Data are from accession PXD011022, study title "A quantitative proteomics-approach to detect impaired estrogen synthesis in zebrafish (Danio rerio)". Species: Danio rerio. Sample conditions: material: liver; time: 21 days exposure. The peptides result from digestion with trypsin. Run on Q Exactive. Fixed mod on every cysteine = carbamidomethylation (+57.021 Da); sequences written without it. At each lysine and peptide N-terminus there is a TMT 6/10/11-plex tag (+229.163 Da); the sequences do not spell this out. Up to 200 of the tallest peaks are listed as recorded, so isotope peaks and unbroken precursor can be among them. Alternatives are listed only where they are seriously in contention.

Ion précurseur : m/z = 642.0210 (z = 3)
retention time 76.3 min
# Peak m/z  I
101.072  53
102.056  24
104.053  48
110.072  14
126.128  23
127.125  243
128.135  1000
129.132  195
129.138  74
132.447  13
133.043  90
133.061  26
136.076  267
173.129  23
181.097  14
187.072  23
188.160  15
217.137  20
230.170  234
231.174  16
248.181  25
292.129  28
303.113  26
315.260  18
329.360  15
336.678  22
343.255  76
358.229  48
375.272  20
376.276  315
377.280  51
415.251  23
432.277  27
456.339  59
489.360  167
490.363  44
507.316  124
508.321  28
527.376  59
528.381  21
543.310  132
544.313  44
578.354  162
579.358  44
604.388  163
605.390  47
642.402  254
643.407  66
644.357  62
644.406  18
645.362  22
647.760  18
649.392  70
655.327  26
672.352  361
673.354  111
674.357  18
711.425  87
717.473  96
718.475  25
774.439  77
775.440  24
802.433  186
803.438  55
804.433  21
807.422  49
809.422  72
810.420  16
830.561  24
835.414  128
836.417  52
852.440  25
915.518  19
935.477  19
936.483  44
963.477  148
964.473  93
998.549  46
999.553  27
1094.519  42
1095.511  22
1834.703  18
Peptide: QGQEYQMLLDIK 99%
Mods: only the fixed ones
Formula: C80[13C]8H144N18[15N]2O25S
Monoisotopic mass: 1923.0541 Da
Mass error: -6.7 ppm
Share of listed intensity explained: 68%
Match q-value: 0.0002
Precursor neutral mass: 1923.041 Da
Identified fragments: 101.07 Imm-Q, 102.06 Imm-E, 104.05 Imm-M, 126.13 tag reporter, 127.13 tag reporter, 128.14 tag reporter, 129.13 tag reporter, 129.14 tag reporter, 136.08 Imm-Y, 230.17 tag ion, 231.17 tag ion M+1, 292.13 internal YQ, 358.23 b1, 376.28 y1, 377.28 y1 M+1, 415.25 b2, 489.36 y2, 490.36 y2 M+1, 543.31 b3, 544.31 b3 M+1, 604.39 y3, 605.39 y3 M+1, 644.36 a4, 645.36 a4 M+1, 655.33 b4-NH3, 672.35 b4, 673.35 b4 M+1, 674.36 b4 M+2, 717.47 y4, 718.48 y4 M+1, 807.42 a5, 830.56 y5, 835.41 b5, 836.42 b5 M+1, 935.48 a6, 963.48 b6, 964.47 b6 M+1, 1094.52 b7
Further peaks fit a co-eluting peptide: LLADCITVCAAMK [z=3] - 456.34 b2, 507.32 y2, 527.38 b3, 578.35 y3, 642.40 b4, 649.39 y4, 802.43 b5, 809.42 y5, 915.52 b6